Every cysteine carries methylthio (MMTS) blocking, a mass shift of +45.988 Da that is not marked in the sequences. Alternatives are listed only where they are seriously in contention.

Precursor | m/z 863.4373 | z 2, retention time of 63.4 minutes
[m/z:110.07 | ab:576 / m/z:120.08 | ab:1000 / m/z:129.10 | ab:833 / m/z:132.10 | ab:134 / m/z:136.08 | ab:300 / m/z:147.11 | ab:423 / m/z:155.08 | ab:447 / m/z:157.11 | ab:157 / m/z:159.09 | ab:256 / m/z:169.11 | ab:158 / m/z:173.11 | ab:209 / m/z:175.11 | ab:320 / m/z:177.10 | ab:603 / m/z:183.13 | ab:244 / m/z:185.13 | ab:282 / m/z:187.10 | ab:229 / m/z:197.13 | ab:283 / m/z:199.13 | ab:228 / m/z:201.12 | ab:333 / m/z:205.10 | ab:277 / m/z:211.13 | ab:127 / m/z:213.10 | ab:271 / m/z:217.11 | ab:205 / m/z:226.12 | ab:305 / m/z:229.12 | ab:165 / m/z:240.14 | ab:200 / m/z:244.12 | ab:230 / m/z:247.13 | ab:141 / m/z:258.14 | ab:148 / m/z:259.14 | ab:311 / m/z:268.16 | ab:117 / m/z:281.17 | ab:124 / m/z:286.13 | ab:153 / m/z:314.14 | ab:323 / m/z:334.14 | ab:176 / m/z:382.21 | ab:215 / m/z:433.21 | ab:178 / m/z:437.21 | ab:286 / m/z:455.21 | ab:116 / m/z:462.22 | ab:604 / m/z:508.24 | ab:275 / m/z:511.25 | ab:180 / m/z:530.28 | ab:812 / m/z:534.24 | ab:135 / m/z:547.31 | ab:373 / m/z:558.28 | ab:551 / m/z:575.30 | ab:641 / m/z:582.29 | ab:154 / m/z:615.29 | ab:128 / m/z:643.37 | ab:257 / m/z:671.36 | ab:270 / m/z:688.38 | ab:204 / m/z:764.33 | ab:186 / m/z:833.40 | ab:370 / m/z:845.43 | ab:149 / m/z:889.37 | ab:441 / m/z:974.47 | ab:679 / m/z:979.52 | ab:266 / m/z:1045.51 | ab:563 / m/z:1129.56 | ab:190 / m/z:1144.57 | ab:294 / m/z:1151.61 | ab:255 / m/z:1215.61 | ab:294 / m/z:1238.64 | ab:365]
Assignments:
ion	m/z
y(1)	147.11
b(2)	155.08
y(2)-H2O	258.14
b(3)	268.16
b(4)	382.21
b(5)	511.25
y(4)	534.24
b(6)	582.29
y(6)	764.33
y(8)	974.47
y(9)	1045.51
y(10)	1144.57
y(11)	1215.61
Best match: PGINEAVAPLTEEEEK 0.99
Calculated mass: 1724.8469 Da
Error: +7.6 ppm
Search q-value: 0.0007
Neutral mass: 1724.860 Da
Residues the ladder does not order: P1-G2, P9-L10, T11-E12

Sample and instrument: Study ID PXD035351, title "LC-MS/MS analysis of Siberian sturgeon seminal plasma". Sample: Acipenser baerii. Sample details: material: seminal plasma; treatment: LH-RH injection. The digest was prepared with trypsin. Spectra were acquired on Orbitrap Exploris 480.